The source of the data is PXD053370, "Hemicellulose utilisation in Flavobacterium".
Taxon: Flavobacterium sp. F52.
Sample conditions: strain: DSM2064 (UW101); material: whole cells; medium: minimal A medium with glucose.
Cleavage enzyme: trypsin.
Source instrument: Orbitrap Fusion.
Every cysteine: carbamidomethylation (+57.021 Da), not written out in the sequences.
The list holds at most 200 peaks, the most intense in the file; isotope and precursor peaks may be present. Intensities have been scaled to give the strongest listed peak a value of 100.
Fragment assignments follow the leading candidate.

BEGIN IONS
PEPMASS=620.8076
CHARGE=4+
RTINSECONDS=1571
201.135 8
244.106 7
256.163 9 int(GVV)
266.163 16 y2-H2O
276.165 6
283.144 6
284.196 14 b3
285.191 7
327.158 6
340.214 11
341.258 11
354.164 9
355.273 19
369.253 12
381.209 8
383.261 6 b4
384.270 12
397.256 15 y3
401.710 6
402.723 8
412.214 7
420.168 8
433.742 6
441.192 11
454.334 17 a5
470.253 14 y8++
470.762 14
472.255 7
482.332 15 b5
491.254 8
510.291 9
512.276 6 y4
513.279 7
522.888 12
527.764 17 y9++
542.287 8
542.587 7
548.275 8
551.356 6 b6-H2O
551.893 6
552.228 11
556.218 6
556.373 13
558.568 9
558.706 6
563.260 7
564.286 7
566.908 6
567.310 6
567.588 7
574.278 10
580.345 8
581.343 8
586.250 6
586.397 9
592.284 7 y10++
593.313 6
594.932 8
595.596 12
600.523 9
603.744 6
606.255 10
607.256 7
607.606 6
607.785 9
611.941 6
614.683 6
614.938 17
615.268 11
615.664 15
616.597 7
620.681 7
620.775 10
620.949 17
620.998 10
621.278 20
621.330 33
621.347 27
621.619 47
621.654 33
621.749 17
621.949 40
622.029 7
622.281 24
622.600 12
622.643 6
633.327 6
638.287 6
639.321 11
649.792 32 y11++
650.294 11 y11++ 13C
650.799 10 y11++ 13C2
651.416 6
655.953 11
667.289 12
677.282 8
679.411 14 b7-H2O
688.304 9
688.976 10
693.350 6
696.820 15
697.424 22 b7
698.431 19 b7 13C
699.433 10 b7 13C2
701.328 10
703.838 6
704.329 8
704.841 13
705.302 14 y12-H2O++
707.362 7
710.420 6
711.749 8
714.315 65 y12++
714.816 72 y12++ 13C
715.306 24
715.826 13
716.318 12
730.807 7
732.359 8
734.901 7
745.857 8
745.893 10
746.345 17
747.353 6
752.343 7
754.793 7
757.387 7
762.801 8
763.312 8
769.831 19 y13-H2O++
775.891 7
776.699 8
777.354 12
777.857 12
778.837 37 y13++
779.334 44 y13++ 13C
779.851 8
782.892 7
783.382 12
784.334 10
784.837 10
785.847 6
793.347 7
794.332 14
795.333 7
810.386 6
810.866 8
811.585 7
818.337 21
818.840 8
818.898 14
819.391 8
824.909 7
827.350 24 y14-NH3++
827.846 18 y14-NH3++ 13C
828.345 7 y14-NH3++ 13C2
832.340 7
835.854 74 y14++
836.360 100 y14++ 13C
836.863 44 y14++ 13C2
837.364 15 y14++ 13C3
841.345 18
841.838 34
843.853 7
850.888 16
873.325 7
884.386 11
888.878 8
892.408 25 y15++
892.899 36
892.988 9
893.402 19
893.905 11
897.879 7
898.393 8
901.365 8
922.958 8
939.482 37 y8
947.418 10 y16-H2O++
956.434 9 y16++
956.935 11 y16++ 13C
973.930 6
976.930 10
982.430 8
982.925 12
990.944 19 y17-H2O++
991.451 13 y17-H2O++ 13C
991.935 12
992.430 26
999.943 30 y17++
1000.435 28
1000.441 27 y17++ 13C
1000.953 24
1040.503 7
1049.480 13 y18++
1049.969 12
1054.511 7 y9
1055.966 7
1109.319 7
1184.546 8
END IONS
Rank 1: IIGVVSQINEEDEDPSKDDIHK
How sure: 99%
Molecular formula: C105H170N28O41
Error: -2.6 ppm
Intensity explained: 37%
Order not shown by the fragments: I1-G3, P15-D18, I20-K22